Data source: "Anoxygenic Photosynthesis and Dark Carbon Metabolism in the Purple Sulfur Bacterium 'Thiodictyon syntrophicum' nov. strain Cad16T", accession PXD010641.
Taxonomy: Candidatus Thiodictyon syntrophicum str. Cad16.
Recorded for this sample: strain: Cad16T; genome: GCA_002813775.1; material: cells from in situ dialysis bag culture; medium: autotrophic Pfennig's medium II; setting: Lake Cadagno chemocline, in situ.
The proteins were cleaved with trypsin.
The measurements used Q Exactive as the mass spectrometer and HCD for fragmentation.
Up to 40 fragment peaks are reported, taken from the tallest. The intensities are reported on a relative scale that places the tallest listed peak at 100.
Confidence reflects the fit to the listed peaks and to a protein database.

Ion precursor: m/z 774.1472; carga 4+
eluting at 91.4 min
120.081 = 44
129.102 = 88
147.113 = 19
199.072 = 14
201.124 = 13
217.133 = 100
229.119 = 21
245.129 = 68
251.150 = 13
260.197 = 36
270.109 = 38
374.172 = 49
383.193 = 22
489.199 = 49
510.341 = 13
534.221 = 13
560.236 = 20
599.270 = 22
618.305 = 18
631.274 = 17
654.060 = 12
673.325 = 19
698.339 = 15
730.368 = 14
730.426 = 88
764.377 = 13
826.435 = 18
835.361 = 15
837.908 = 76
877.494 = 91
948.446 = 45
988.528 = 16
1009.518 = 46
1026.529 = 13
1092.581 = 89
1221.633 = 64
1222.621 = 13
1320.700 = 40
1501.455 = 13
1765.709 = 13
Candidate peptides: {"PFEDAAFGLKPGDLSEVVESQFGYHIIK": "99%"}
Intensity explained: 89%
Neutral mass: 3092.560 Da
Fragment matches:
120.081 = 44 immonium F
129.102 = 88 y1-H2O
147.113 = 19 y1
199.072 = 14 none
201.124 = 13 int(LS)
217.133 = 100 a2
229.119 = 21 int(DL)
245.129 = 68 b2
251.150 = 13 int(HI)
260.197 = 36 y2
270.109 = 38 int(PGD)
374.172 = 49 b3
383.193 = 22 int(PGDL)
489.199 = 49 b4
510.341 = 13 y4
534.221 = 13 none
560.236 = 20 b5
599.270 = 22 int(PGDLSE)
618.305 = 18 none
631.274 = 17 b6
654.060 = 12 none
673.325 = 19 b13 2+
698.339 = 15 none
730.368 = 14 none
730.426 = 88 y6
764.377 = 13 b15-H2O 2+
826.435 = 18 none
835.361 = 15 b8
837.908 = 76 b16 2+
877.494 = 91 y7
948.446 = 45 b9
988.528 = 16 y8-NH3
1009.518 = 46 y18 2+
1026.529 = 13 none
1092.581 = 89 y9
1221.633 = 64 y10
1222.621 = 13 none
1320.700 = 40 y11
1501.455 = 13 none
1765.709 = 13 none